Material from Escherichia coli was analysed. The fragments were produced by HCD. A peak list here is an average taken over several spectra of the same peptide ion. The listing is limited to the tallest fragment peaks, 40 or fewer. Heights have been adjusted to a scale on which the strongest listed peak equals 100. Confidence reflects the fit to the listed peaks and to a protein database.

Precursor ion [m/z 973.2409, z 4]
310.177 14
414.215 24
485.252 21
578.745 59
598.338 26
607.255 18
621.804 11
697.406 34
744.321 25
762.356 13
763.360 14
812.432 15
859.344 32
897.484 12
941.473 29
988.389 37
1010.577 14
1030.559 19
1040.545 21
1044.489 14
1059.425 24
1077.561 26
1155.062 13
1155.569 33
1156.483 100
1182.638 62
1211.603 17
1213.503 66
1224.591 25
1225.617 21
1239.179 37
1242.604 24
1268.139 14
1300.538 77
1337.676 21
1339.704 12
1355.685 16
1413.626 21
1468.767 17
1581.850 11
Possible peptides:
1) LHYALVDEVDSILIDEARTPLIISGPAEDSSEMYK: 99%
Molecular formula: C172H273N41O59S
Calculated mass: 3888.9343 Da
Matched intensity: 89%
Bond coverage: 23 of 34
Organism: Escherichia coli
Order taken from the database: L1-Y3, D15-T19, P20-L21, S30-M33, Y34-K35
Peak assignments: 1156.483 = y10+, 1300.538 = y12+, 1213.503 = y11+, 1182.638 = b21++, 578.745 = y10++, 1239.179 = b22++, 988.389 = y8+, 697.406 = b6+, 1155.569 = b10+, 859.344 = y7+, 941.473 = b8+, 1077.561 = b19++, 598.338 = b5+, 744.321 = y6+, 1224.591 = b11-H2O+, 1059.425 = y9+, 1242.604 = b11+, 414.215 = b3+, 1413.626 = y13+, 1040.545 = b9+, 1337.676 = b12-H2O+, 485.252 = b4+, 607.255 = y11++, 1468.767 = b13+, 1211.603 = y22++, 1355.685 = b12+, 812.432 = b7+, 310.177 = y2+, 1268.139 = y23++, 1155.062 = y21++, 1581.850 = b14+, 621.804 = b11++